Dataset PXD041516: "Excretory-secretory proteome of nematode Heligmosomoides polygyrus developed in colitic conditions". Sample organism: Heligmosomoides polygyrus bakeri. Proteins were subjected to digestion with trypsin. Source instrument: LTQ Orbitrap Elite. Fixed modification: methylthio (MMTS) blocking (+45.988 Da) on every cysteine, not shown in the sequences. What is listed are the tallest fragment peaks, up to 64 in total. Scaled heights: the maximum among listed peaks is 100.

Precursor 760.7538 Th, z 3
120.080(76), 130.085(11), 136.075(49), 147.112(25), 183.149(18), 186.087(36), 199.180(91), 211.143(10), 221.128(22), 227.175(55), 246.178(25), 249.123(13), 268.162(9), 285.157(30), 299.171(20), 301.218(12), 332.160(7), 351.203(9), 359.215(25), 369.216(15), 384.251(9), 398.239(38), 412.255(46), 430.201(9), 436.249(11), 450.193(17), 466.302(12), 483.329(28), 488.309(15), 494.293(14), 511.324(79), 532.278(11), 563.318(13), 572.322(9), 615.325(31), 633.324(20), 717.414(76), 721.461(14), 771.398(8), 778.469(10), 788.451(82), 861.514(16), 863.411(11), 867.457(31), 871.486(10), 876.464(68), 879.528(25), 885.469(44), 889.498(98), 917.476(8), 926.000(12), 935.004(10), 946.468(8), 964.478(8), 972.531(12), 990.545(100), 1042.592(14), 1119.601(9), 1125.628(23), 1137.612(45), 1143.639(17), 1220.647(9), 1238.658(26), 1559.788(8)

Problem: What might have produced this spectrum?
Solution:
1. LIGQVPIGTYTFTTATQEIVK: near certain

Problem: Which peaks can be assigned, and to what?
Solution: y1 at 147.11, y2 at 246.18, y4 at 488.31, y6 at 717.41, y7 at 788.45, y8 at 889.50, y9 at 990.55, y10 at 1137.61, y11 at 1238.66, y14 at 1559.79, y16^2 at 885.47, y17^2 at 935.00, b2 at 227.18, b4 at 412.26, b5 at 511.32, b7 at 721.46, b9 at 879.53, b10 at 1042.59, b11 at 1143.64, y1-NH3 at 130.09, y8-H2O at 871.49, y8-H2O^2 at 436.25, y9-H2O at 972.53, y10-H2O at 1119.60, y11-H2O at 1220.65, y14-H2O^2 at 771.40, y16-H2O^2 at 876.46, y17-H2O^2 at 926.00, b5-NH3 at 494.29, b9-H2O at 861.51, b11-H2O at 1125.63, a2 at 199.18, a5 at 483.33, PI-CO internal at 183.15, GQ internal at 186.09, PI internal at 211.14, TF-CO internal at 221.13, TF internal at 249.12, GQV internal at 285.16, IGQ internal at 299.17, PIGT internal at 369.22, IGQV internal at 398.24, PIGTY internal at 532.28, PIGTYT internal at 633.32, immonium F at 120.08, immonium Y at 136.08

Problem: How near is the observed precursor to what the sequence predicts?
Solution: Calculated m/z: 760.7544; error: -0.8 ppm.

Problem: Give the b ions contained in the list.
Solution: b2, b4, b5, b7, b9, b10 and b11.

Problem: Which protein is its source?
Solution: SCP domain-containing protein (A0A8L8K1G6), residues 339 to 359; the same sequence is also encoded elsewhere (other genes: 1).